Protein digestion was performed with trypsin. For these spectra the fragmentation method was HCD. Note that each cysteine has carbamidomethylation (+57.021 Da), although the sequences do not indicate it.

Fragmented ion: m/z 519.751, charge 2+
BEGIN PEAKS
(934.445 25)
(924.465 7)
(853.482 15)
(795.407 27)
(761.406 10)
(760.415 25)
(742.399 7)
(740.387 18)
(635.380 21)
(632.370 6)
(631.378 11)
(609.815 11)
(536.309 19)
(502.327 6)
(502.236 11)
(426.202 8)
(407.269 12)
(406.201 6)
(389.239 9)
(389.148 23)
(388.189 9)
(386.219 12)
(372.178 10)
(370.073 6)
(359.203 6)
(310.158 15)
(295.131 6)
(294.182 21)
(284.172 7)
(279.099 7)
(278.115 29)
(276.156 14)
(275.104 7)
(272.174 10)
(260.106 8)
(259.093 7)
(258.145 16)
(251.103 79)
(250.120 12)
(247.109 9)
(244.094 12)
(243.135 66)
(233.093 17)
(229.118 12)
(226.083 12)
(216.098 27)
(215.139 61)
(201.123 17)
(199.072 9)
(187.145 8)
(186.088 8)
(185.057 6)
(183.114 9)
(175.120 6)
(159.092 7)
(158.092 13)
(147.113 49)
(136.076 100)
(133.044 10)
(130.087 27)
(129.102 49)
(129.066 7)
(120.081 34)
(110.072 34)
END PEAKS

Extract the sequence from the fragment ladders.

For the precursor at m/z 519.751 in charge state 2+, the neutral mass is 1037.487 Da.

The y ladder begins at 19.018 (water plus a proton) and is read from the C-terminus:
y1 147.113: +128.095 = K
y2 294.182: +147.069 = F
y3 407.269: +113.087 = L/I
y4 536.309: +129.040 = E
y5 635.380: +99.071 = V
y6 795.407: +160.027 = C(+57.02)
y7 924.465: +129.058 = E
MH+ - last y ion: 114.03 = N

The matching peptide is NECVELFK; 1037.485 Da is its calculated mass. The mass differences alone cannot distinguish L from I.

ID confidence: confident
Labelled peaks:
m/z 147.113: y1
m/z 294.182: y2
m/z 407.269: y3
m/z 536.309: y4
m/z 635.380: y5
m/z 795.407: y6
m/z 924.465: y7
m/z 244.094: b2
m/z 129.102: y1-H2O
m/z 130.087: y1-NH3
m/z 226.083: b2-H2O
m/z 216.098: a2
m/z 389.148: int ECV
m/z 502.236: int CVEL
m/z 120.081: Imm-F
m/z 133.044: Imm-C(cam)